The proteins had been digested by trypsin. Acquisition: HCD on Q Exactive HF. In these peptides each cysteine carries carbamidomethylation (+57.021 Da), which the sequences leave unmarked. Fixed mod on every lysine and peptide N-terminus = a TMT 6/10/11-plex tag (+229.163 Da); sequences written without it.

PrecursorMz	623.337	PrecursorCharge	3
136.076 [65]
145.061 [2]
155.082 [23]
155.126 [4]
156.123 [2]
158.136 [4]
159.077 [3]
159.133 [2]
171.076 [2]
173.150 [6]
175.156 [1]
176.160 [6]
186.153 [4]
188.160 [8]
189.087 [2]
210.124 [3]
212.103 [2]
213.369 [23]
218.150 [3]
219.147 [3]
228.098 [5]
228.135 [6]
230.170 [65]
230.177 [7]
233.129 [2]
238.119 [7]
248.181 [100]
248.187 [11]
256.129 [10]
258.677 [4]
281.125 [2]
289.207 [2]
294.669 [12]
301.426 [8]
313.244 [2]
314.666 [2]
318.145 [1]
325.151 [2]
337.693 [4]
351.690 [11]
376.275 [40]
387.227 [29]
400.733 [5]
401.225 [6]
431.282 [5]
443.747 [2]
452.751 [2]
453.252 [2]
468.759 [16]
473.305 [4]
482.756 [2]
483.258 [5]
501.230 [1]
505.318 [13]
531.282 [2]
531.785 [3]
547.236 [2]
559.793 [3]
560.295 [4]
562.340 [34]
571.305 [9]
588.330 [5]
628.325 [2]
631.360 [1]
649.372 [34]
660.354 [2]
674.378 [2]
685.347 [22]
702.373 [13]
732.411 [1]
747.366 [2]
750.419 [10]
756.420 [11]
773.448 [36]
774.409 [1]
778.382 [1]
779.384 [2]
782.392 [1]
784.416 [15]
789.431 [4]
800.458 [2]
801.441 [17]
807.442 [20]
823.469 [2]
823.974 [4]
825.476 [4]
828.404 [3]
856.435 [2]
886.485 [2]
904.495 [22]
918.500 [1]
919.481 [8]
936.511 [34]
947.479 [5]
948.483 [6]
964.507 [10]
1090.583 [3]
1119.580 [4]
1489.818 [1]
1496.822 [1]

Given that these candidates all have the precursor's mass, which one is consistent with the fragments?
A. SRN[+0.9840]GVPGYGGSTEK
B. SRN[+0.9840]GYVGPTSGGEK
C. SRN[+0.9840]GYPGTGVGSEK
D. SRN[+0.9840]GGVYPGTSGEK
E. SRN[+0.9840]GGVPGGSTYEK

Selected: D, SRN[+0.9840]GGVYPGTSGEK. b and y ions that find a matching peak: 9 for A, 12 for B, 6 for C, 19 for D and 9 for E.

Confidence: 99%
Ion assignments:
mz,ion
136.076,imm. Y
145.061,internal-SG
155.082,internal-PG
159.077,internal-GT
171.076,internal-TS-H2O
189.087,internal-TS
230.170,tag ion
238.119,internal-PGT-H2O
256.129,internal-PGT
289.207,a1+
294.669,b3++
314.666,b4-NH3++
318.145,internal-YPG
351.690,b5++
376.275,y1+
401.225,b6++
443.747,y7-H2O++
452.751,y7++
453.252,y7++ isotope
473.305,b2+
482.756,b7++
505.318,y2+
531.282,b8++
559.793,b9++
560.295,b9++ isotope
562.340,y3+
571.305,b3-NH3+
588.330,b3+
628.325,b4-NH3+
631.360,y4-H2O+
649.372,y4+
674.378,a5+
685.347,b5-NH3+
702.373,b5+
732.411,y5-H2O+
750.419,y5+
773.448,a6+
784.416,b6-NH3+
789.431,y6-H2O+
801.441,b6+
807.442,y6+
886.485,y7-H2O+
904.495,y7+
936.511,a7+
947.479,b7-NH3+
948.483,b7-NH3+ isotope
964.507,b7+